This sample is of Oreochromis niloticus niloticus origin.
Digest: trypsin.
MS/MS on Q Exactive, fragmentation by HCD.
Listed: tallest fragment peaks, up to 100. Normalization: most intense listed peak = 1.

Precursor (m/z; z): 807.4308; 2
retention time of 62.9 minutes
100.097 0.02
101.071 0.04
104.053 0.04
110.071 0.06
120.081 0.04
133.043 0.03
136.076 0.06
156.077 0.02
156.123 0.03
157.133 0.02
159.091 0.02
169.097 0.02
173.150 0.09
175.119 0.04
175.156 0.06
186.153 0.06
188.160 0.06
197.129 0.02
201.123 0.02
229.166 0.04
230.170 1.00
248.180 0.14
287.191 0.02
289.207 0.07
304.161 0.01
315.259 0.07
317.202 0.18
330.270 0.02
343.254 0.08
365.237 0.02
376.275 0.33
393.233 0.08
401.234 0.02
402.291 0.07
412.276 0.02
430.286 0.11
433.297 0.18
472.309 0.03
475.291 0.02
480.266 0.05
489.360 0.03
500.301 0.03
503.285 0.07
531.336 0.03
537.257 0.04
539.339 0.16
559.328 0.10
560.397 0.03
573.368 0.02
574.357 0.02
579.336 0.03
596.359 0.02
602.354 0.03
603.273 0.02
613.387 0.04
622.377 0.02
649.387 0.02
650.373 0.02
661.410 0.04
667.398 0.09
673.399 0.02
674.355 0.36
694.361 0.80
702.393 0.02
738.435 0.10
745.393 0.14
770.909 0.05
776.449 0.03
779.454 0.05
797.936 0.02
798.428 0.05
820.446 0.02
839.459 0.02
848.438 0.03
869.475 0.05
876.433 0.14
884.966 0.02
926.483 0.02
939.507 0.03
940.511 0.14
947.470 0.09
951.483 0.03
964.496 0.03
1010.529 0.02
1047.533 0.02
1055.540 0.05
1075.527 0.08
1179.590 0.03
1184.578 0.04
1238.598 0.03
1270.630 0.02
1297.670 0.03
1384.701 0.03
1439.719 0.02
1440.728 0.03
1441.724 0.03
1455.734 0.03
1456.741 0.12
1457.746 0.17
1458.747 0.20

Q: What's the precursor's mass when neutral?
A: The m/z less the proton mass (1.00728), all multiplied by 2, is 1612.847 Da.

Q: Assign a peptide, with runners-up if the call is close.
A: [+229.1629]-SLEDAMAQYK[+229.1629]
Match confidence: 99%

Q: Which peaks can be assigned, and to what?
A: 230.170 is tag ion; 674.355 is b4; 376.275 is y1; 317.202 is b1; 539.339 is y2; 745.393 is b5; 940.511 is y6; 876.433 is b6; 430.286 is b2; 738.435 is y4; 559.328 is b3; 947.470 is b7; 667.398 is y3; 1075.527 is b8; 402.291 is a2; 289.207 is a1; 136.076 is Imm-Y; 869.475 is y5; 798.428 is parent-H2O 2+; 1055.540 is y7; 1184.578 is y8; 101.071 is Imm-Q; 104.053 is Imm-M; 1238.598 is b9; 1297.670 is y9; 531.336 is a3; 848.438 is a6; 650.373 is y3-NH3; 1047.533 is a8; 412.276 is b2-H2O; 649.387 is y3-H2O